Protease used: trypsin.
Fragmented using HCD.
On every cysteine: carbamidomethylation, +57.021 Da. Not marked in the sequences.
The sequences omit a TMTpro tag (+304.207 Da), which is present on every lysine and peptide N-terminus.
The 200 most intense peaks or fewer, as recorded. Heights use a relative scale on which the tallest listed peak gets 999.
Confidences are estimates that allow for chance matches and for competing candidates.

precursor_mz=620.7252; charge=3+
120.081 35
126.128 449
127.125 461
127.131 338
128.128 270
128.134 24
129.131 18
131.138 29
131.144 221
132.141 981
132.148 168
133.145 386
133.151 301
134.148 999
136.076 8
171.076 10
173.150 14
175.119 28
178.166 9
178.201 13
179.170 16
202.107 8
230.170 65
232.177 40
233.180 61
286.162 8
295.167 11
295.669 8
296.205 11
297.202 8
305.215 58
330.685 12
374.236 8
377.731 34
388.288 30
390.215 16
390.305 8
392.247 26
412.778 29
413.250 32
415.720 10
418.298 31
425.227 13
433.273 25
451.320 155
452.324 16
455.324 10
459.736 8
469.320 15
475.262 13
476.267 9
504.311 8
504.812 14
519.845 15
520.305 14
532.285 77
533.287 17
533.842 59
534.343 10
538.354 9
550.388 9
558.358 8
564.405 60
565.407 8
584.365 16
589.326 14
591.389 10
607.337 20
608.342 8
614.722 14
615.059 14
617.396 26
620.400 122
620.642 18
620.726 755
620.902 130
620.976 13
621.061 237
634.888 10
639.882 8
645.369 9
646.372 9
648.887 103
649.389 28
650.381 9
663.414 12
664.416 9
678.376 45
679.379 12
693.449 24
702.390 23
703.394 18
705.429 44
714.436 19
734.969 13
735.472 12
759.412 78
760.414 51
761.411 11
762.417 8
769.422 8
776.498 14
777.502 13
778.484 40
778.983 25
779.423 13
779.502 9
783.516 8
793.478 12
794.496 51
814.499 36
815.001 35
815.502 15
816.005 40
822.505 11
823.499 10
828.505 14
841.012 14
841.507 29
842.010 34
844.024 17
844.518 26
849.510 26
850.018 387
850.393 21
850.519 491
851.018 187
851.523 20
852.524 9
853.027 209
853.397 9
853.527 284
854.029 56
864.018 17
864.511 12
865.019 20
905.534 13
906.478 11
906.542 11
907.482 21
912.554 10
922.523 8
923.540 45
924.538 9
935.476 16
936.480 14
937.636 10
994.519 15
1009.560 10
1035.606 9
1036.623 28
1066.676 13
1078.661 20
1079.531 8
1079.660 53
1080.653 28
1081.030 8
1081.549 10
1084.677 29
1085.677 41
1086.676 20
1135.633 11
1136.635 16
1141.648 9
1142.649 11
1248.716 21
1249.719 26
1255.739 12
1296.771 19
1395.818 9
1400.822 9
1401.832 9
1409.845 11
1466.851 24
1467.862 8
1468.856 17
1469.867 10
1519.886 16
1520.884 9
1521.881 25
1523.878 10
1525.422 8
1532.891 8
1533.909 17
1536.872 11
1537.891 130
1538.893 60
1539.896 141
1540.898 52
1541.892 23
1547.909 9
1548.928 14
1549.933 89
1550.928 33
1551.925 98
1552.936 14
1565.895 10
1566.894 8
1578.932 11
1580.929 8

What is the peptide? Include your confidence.
1) SKIETELK: high

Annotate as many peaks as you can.
tag reporter	126.128
tag reporter	127.125
tag reporter	127.131
tag reporter	128.128
tag reporter	128.134
tag reporter	129.131
tag reporter	131.138
tag reporter	131.144
tag reporter	132.141
tag reporter	132.148
tag reporter	133.145
tag reporter	133.151
tag reporter	134.148
tag ion	305.215
b1+	392.247
b2++	412.778
y1+	451.320
y1+ 13C	452.324
b3++	469.320
b4++	533.842
b4++ 13C	534.343
y2+	564.405
y2+ 13C	565.407
b5++	584.365
p-H2O+++	614.722
p-H2O+++ 13C	615.059
p+++	620.726
p+++ 13C	621.061
b6-H2O++	639.882
b6++	648.887
b6++ 13C	649.389
y3+	693.449
b7++	705.429
y7++	734.969
y7++ 13C	735.472
y4+	794.496
y5-H2O+	905.534
y5-H2O+ 13C	906.542
y5+	923.540
y5+ 13C	924.538
b3+	937.636
y6+	1036.623
b4+	1066.676
b6+	1296.771
b7+	1409.845
Another precursor seems to contribute: QSSATSSFGGLGGGSVR [z=3] - y1+ 175.119, y5+ 475.262, b2+ 520.305, y6+ 532.285, b3+ 607.337, y7+ 645.369, b4+ 678.376, y8+ 702.390, y9+ 759.412, b5+ 779.423, y10+ 906.478